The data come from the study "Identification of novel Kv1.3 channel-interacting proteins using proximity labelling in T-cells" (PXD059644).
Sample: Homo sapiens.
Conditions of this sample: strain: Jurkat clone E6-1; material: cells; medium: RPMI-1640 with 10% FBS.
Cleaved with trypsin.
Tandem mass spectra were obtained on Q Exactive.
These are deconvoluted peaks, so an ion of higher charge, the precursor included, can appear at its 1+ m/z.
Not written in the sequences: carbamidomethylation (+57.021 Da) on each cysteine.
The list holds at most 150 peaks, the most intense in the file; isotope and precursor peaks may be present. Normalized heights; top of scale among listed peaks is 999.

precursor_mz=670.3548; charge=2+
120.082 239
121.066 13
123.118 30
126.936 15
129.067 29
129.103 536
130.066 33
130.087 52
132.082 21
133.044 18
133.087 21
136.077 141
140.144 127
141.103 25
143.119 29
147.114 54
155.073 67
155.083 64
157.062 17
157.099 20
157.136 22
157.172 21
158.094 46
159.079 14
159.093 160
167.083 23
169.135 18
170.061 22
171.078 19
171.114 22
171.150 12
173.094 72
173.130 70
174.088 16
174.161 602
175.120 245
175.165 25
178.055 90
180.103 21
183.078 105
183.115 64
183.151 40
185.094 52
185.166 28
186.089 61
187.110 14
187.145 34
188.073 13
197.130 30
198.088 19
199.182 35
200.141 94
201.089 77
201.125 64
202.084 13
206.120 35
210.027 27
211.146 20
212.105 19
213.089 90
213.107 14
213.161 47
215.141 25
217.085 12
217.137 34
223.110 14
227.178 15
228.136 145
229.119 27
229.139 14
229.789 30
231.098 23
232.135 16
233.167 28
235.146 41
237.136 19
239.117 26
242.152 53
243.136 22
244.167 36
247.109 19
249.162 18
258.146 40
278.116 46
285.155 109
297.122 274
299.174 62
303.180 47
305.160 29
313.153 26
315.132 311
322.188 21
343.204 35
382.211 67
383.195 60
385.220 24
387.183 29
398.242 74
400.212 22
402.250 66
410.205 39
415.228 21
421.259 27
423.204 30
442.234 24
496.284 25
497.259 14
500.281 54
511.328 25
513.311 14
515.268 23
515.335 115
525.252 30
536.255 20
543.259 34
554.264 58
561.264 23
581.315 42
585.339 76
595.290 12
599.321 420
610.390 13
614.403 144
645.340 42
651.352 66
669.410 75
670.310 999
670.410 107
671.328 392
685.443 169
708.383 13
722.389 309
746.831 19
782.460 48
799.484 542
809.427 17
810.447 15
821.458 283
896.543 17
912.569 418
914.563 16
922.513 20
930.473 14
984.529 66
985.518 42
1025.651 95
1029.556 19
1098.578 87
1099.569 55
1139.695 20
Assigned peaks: 175.120 y1+, 322.188 y2+, 421.259 y3+, 651.352 y5+, 722.389 y6+, 821.458 y7+, 984.529 y8+, 129.067 b2+, 242.152 b3+, 158.094 y1-NH3+, 305.160 y2-NH3+, 120.082 F immonium, 136.077 Y immonium
Likeliest peptide: GAINYVATEVFR, confident, 99%
Formula: C61H94N16O18
Theoretical neutral mass: 1338.6932 Da
Matched intensity: 14%
Backbone bonds with an ion: 9 of 11
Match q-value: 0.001
Protein: Integrin alpha-L (ITGAL, P20701)
Species: Homo sapiens
Precursor neutral mass: 1338.695 Da
Specificity: one end was not made by the enzyme
Residues the ladder does not order: G1-A2, T8-E9